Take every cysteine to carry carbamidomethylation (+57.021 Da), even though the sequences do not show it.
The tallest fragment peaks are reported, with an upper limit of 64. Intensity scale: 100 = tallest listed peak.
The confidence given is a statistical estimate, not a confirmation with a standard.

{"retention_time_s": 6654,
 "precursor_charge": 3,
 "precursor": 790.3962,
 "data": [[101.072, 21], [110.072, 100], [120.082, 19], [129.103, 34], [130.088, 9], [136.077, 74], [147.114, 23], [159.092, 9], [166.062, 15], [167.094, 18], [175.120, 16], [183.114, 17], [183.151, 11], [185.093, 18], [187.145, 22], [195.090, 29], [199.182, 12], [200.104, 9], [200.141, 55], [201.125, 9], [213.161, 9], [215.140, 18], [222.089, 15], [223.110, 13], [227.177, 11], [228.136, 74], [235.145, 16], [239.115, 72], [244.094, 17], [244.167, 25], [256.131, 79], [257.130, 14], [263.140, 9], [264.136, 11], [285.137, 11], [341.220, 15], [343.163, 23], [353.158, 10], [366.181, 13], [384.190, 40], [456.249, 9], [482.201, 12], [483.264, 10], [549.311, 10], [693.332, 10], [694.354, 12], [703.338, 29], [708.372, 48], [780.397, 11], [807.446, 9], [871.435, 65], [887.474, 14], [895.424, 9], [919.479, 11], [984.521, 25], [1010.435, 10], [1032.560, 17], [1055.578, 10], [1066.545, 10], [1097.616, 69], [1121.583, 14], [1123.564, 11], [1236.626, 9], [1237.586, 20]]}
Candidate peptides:
- THNEVLLYYDHIYPFTTSR | 99%
Mods: none
Theoretical neutral mass: 2368.1488 Da
Precursor mass error: +7.6 ppm
Precursor neutral mass: 2368.167 Da
Order not shown by the fragments: T1-H2, V5-L6, Y8-D10, P14-S18
Peak assignments: 110.072 immonium H, 120.082 immonium F, 136.077 immonium Y, 175.120 y1, 239.115 b2, 343.163 internal-NEV, 353.158 b3, 366.181 internal-DHI, 456.249 internal-NEVL, 482.201 b4, 693.332 b11++, 694.354 b6, 708.372 y6, 807.446 b7, 871.435 y7, 984.521 y8, 1121.583 y9

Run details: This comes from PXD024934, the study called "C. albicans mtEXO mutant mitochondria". Source organism: Candida albicans. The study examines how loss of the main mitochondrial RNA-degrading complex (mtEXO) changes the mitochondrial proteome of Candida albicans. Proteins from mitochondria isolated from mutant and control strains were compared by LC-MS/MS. enzyme=trypsin. Which instrument and fragmentation? LTQ Orbitrap Elite and HCD.